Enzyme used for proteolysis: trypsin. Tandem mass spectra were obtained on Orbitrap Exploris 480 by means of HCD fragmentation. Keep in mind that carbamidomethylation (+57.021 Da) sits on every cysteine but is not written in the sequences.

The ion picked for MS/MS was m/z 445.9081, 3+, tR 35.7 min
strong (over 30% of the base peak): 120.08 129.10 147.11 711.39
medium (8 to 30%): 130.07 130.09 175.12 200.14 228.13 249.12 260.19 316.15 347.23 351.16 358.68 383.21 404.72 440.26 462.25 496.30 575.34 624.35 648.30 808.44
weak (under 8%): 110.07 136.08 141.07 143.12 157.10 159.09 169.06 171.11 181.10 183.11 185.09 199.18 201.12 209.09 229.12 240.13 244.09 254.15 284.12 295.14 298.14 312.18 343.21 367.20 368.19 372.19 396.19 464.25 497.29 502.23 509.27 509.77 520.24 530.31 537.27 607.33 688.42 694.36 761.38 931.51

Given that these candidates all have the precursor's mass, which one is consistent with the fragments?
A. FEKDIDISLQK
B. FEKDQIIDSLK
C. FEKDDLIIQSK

B, i.e. FEKDQIIDSLK. Counting the matched b and y ions gives 4 for A, 11 for B and 4 for C.

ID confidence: 0.99
Peak assignments: 120.08 imm F, 129.10 y1-H2O, 130.09 y1-NH3, 147.11 y1, 183.11 int SL-H2O, 201.12 int SL, 229.12 int ID, 244.09 int DQ, 249.12 a2, 260.19 y2, 347.23 y3, 372.19 b6-H2O++, 462.25 y4, 502.23 b4-H2O, 520.24 b4, 530.31 y9++, 575.34 y5, 648.30 b5, 688.42 y6, 761.38 b6, 931.51 y8
Looks chimeric with: EGLNLPSQLAHR [z=3] - 175.12 y1, 312.18 y2, 383.21 y3, 496.30 y4, 624.35 y5, 711.39 y6, 808.44 y7